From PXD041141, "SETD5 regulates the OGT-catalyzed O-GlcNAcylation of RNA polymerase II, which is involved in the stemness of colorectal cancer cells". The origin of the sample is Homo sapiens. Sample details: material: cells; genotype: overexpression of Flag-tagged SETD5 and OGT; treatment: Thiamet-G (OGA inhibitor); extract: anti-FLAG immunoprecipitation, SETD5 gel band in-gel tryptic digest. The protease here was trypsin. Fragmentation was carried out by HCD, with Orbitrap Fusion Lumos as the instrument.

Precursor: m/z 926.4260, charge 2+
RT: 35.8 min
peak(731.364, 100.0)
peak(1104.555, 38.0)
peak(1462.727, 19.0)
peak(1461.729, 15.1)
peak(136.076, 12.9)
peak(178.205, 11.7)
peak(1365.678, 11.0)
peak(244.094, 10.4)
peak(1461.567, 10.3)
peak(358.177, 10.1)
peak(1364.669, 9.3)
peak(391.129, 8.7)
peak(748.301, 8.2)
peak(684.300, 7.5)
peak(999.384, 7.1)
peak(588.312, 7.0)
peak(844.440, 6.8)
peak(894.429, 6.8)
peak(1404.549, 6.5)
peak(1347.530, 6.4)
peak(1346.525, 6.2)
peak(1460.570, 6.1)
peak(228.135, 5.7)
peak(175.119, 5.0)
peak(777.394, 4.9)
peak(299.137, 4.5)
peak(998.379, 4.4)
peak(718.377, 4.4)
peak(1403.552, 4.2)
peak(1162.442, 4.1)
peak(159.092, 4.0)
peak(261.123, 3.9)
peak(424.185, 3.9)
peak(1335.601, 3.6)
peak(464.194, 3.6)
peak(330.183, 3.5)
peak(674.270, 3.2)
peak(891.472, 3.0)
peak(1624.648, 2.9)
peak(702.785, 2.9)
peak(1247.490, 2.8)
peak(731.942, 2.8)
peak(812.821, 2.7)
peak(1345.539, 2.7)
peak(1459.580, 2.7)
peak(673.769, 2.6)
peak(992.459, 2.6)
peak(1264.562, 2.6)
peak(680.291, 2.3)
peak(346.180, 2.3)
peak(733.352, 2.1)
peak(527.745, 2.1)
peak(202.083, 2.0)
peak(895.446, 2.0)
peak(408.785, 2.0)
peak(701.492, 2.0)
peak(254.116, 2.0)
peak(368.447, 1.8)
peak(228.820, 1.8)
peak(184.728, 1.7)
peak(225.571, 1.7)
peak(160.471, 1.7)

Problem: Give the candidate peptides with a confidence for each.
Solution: GEGM(ox)PPYPYLPGIC(cam)ER 99%

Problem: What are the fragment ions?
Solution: 175.119 (y1+), 464.194 (y3+), 844.440 (y7+), 1104.555 (y9+), 1364.669 (y11+), 1461.729 (y12+), 244.094 (b3+), 391.129 (b4+), 748.301 (b7+), 424.185 (b5-CH4SO+), 684.300 (b7-CH4SO+), 894.429 (p-CH4SO++), 261.123 (int PY), 358.177 (int PPY), 136.076 (immonium Y), 1365.678 (y11+ iso1), 1462.727 (y12+ iso1)

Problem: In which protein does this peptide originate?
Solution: Anaphase-promoting complex subunit 1 (ANAPC1, Q9H1A4), residues 854 to 869.

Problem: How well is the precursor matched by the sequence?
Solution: Using the theoretical m/z of 926.4238, one obtains an error of +2.3 ppm.